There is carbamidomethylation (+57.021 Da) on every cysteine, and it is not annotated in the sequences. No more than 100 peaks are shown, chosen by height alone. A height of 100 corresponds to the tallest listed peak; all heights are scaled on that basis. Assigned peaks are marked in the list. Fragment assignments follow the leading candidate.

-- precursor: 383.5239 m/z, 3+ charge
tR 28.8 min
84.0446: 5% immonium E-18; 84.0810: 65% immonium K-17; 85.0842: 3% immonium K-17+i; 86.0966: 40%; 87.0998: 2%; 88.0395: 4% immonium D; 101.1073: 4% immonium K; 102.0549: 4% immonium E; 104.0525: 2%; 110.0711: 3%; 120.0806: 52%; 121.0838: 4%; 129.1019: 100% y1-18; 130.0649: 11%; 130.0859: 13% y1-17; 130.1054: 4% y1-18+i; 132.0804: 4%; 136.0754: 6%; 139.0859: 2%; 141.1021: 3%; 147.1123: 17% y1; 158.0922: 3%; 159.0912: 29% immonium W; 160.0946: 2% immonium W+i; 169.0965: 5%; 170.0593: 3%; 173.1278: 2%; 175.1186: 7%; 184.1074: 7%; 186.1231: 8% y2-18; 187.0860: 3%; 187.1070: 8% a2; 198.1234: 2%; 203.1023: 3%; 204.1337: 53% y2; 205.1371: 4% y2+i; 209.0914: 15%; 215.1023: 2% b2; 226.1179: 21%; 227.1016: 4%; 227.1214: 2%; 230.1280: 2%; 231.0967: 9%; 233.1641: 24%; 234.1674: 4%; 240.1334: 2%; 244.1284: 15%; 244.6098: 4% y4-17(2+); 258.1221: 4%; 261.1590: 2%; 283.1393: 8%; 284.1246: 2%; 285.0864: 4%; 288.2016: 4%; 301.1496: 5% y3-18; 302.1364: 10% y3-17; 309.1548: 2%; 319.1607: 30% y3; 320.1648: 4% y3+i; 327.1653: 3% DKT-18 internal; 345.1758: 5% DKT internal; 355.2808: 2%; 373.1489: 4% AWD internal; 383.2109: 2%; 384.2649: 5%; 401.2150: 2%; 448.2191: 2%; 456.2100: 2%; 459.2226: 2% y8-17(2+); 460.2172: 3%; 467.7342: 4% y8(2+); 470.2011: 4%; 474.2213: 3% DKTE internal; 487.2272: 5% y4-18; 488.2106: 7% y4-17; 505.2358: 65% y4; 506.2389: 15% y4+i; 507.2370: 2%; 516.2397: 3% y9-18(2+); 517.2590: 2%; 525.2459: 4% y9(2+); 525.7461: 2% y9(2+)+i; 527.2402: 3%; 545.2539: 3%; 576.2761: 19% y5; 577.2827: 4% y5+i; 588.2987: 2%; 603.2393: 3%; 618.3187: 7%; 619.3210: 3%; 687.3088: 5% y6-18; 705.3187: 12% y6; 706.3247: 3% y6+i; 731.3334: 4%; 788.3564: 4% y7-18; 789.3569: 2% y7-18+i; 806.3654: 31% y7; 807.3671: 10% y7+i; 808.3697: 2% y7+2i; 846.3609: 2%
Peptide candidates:
1. VDKTEAWDGK | 0.99
Monoisotopic mass: 1147.5510 Da | Protein: protein disulfide-isomerase (MEDL_3783, A0A8S3PWP0) | Position in protein: 261-270 | Taxon: Mytilus edulis | Measured neutral mass: 1147.550 Da | Order not fixed by the main ion series: none

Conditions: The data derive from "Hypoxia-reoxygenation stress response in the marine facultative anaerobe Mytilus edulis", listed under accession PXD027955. The sample was taken from Mytilus edulis. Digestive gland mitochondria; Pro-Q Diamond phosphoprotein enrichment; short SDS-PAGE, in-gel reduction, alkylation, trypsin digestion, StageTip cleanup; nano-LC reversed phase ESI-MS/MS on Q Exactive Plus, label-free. Digest: trypsin.